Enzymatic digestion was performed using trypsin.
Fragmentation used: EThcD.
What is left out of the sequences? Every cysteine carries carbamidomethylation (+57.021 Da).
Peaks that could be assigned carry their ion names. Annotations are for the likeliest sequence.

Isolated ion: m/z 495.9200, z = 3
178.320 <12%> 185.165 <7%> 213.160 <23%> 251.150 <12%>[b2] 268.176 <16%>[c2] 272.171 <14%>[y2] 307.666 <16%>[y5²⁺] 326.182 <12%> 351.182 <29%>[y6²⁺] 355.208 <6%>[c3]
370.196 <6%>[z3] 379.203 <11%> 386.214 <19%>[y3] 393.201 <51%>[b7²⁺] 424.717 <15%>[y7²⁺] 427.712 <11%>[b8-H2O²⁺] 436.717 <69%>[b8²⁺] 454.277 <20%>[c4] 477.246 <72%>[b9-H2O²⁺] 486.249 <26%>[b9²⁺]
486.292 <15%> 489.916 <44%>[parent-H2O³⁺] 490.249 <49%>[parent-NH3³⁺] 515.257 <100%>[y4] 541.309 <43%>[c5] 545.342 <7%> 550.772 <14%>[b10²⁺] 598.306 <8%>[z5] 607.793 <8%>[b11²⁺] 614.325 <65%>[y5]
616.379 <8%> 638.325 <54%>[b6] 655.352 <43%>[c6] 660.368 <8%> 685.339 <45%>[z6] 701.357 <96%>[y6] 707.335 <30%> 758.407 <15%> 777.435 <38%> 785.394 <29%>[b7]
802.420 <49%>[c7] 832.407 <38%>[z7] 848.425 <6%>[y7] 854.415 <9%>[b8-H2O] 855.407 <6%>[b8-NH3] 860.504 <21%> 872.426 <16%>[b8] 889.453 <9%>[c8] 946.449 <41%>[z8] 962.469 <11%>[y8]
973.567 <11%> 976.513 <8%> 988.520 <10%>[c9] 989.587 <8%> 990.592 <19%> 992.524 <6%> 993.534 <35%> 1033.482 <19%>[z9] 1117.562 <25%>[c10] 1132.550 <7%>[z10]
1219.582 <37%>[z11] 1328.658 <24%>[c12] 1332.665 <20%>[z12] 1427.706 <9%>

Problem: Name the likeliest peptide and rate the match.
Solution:
1. HLSVSNFSVENPR: 99%

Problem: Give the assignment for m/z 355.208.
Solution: m/z: 355.208 | Ion: c3 | Description: the first 3 residues (HLS), charge 1+

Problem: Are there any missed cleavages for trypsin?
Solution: Count: 0.

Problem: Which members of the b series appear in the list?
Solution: b2, b6, b7, b8, b9, b10 and b11.

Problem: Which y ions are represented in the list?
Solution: y2, y3, y4, y5, y6, y7 and y8.